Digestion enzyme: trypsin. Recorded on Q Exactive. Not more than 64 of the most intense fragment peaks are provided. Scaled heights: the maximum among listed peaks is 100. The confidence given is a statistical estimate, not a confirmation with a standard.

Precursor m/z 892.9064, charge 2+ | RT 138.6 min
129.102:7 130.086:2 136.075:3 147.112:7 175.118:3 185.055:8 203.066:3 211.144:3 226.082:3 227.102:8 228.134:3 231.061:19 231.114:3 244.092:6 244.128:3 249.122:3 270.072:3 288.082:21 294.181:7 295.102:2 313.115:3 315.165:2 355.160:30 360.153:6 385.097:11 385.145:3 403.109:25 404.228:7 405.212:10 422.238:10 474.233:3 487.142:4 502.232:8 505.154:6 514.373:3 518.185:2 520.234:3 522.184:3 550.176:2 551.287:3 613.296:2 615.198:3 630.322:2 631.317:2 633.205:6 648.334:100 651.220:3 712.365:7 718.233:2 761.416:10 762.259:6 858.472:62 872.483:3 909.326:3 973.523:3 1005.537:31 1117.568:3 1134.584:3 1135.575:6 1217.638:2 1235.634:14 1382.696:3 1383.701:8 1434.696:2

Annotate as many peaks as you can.
- y(1)-H2O, 129.102
- y(1)-NH3, 130.086
- y(1), 147.112
- a(2), 203.066
- internal PL, 211.144
- internal PE, 227.102
- b(2), 231.061
- internal FT-H2O, 231.114
- internal FT, 249.122
- b(3)-H2O, 270.072
- b(3), 288.082
- y(2), 294.181
- internal PEQ, 355.160
- b(4)-H2O, 385.097
- b(4), 403.109
- y(3)-H2O, 404.228
- y(3)-NH3, 405.212
- y(3), 422.238
- internal PEQF, 502.232
- a(5), 522.184
- b(5), 550.176
- y(4), 551.287
- y(5)-H2O, 630.322
- y(5), 648.334
- b(6), 651.220
- internal PLPEQF, 712.365
- y(6), 761.416
- b(7)-H2O, 762.259
- y(7), 858.472
- b(8)-H2O, 909.326
- y(8), 1005.537
- y(9), 1134.584
- y(10), 1235.634
- y(11), 1382.696

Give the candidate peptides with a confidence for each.
DDGDFTEFPLPEQFK
How sure: 99%
Next best: none

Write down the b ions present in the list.
b2, b3, b4, b5 and b6.

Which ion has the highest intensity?
The peak at m/z 648.334 is y(5): the last 5 residues (PEQFK), charge 1+.

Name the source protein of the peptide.
CAP1_2 (MEDL_35363, A0A8S3SJS5), residues 1137 to 1151.